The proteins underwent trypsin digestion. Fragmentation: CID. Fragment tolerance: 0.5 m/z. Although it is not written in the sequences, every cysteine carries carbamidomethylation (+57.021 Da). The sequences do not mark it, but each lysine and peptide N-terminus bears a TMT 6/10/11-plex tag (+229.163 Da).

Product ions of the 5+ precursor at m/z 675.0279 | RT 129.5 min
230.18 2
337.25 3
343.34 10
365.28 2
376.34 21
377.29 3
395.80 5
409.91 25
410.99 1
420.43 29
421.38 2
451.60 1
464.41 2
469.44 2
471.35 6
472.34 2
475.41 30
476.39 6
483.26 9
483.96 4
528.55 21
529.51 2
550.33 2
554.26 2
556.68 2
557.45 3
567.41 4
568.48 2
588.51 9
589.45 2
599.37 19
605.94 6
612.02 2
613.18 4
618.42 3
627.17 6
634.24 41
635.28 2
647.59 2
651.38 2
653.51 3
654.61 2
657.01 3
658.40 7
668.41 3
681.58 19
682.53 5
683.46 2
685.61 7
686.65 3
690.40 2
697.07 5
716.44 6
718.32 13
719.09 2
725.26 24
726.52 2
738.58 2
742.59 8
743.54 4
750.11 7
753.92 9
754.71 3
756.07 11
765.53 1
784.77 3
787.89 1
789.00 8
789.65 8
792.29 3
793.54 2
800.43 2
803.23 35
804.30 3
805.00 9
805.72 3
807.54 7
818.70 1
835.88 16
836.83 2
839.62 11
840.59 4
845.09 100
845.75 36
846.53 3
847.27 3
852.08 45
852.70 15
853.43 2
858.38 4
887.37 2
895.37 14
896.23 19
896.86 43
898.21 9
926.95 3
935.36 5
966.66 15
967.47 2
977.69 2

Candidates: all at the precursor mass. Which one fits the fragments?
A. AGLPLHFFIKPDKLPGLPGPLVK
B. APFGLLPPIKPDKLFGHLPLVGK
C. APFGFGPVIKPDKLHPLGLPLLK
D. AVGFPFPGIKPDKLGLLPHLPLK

A fits best. Matched b and y ions by option: 37 for A, 8 for B, 5 for C and 7 for D.

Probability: 99%
Ion assignments:
y4 2+	343.34
y1	376.34
y1 M+1	377.29
b6 2+	409.91
y6 2+	420.43
b3	471.35
b3 M+1	472.34
y2	475.41
y2 M+1	476.39
b7 2+	483.26
y3	588.51
y3 M+1	589.45
b12 3+	599.37
b5	681.58
b5 M+1	682.53
y4	685.61
y4 M+1	686.65
b13 3+	718.32
y5	742.59
y5 M+1	743.54
y15 3+	753.92
b14 3+	756.07
y11 2+	789.00
y16 3+	803.23
y6	839.62
b17 3+	845.09
y17 3+	852.08
y13 2+	895.37
b12 2+	898.21
b21 3+	966.66